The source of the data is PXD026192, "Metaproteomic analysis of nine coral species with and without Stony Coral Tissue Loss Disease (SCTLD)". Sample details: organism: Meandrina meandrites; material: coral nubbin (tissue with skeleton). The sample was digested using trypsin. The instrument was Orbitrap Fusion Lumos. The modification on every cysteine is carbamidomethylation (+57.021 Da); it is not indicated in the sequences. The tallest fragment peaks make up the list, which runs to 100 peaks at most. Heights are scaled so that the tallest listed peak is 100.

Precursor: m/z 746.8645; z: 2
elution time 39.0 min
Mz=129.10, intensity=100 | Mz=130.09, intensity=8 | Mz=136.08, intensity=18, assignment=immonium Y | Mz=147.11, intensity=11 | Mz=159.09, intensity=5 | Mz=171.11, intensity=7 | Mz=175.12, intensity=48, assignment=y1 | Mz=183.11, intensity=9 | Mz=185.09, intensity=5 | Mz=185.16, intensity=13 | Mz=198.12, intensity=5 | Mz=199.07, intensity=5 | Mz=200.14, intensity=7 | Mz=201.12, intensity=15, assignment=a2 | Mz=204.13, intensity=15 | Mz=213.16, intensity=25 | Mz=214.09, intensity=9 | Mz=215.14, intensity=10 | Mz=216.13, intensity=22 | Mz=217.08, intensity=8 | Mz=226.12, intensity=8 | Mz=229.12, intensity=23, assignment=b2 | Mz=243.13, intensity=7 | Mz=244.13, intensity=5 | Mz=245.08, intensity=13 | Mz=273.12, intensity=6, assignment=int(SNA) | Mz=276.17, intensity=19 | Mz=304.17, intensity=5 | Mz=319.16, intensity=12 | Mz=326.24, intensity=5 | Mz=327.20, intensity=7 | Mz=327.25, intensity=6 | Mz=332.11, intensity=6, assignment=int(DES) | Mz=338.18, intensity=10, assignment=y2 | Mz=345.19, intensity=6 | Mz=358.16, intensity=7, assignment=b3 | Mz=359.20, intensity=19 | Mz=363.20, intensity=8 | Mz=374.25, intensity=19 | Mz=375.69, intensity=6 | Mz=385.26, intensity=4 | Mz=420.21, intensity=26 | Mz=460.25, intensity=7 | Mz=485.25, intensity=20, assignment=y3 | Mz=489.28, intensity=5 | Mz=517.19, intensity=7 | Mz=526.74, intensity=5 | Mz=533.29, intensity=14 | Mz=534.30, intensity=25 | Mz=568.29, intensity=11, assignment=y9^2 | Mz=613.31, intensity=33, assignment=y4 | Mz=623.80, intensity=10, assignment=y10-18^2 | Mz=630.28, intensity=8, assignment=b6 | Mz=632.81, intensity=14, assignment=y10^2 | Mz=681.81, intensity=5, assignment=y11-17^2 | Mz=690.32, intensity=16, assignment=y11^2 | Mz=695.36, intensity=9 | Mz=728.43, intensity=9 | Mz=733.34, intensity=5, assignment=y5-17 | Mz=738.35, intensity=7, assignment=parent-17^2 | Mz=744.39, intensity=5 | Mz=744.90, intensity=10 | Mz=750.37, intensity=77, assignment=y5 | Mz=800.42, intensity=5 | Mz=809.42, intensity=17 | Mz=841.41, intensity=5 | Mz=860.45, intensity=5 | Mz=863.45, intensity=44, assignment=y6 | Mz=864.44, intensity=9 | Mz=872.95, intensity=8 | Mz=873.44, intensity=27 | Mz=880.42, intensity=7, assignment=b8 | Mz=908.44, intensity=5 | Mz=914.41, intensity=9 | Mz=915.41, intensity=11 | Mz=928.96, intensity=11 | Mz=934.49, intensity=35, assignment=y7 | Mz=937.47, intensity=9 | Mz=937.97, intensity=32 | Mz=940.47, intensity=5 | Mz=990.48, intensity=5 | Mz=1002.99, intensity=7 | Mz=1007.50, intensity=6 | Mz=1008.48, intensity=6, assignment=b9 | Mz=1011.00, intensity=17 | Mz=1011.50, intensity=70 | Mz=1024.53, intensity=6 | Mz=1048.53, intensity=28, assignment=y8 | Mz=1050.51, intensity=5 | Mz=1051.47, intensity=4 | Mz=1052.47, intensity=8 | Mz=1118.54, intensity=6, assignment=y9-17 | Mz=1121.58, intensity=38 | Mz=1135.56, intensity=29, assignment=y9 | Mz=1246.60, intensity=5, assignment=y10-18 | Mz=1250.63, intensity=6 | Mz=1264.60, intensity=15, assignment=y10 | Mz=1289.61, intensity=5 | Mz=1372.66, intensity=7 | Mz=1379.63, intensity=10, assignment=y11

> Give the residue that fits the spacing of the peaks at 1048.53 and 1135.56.
The residue matching the gap of 87.03 is serine (S), residue mass 87.03.

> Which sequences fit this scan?
LDESNALHQFYR, confident

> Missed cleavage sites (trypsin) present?
Zero.

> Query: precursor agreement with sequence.
Error +2.5 ppm vs. calculated m/z 746.8626.

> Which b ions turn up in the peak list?
b2, b3, b6, b8 and b9.